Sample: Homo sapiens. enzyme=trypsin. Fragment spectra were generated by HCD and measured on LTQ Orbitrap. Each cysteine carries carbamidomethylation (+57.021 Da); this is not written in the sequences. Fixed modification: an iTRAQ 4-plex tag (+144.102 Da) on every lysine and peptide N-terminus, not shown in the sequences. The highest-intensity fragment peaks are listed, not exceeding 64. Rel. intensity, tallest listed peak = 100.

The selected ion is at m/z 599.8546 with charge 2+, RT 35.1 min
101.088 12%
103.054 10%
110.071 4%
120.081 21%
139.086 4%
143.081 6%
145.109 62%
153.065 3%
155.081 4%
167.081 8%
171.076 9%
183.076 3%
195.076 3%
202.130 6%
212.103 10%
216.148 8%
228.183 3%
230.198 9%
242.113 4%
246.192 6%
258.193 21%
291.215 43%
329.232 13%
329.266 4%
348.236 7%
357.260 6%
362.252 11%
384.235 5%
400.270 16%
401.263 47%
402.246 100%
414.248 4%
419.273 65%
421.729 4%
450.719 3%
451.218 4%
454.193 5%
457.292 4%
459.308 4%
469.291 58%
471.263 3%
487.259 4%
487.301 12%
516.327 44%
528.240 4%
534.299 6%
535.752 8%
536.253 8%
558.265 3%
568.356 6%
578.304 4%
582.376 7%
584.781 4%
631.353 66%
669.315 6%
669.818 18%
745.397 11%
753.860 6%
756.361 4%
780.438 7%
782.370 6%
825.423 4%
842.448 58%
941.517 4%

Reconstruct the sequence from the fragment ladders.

Since the precursor at m/z 599.8546 has charge 2+, its neutral mass is 1197.695 Da.

The y ladder begins at 19.018 (water plus a proton) and is read from the C-terminus:
y1 291.215: +272.197 = K(+144.10)
y2 419.273: +128.058 = Q
y3 534.299: +115.026 = D
y4 631.353: +97.054 = P
y5 745.397: +114.044 = N
y6 842.448: +97.051 = P
y7 941.517: +99.069 = V
Last y ion to MH+: 257.18 = L/I with the terminal +144.10

Series: b; read from: N-terminus; start: a proton (1.007):
b1 258.193: +257.186 = L/I with the terminal +144.10
b2 357.260: +99.067 = V
b4 568.356: +211.096 = perhaps N + P (order unknown)
b6 780.438: +212.082 = perhaps D + P (order unknown)
(MH+ - H2O) less the final b ion: 400.25 = perhaps K(+144.10) + Q (order unknown)

The matching peptide is LVPNPDQK; 1197.696 Da is its calculated mass. Note that the steps do not separate L from I.

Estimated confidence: firm
Assigned peaks: cleaved tag 145.109; internal PN 212.103; a1 230.198; b1 258.193; y1 291.215; a2 329.266; b2 357.260; y2-H2O 401.263; y2-NH3 402.246; y2 419.273; y6²⁺ 421.729; y7²⁺ 471.263; y3 534.299; b4 568.356; y4 631.353; y5 745.397; b6 780.438; y6-NH3 825.423; y6 842.448; y7 941.517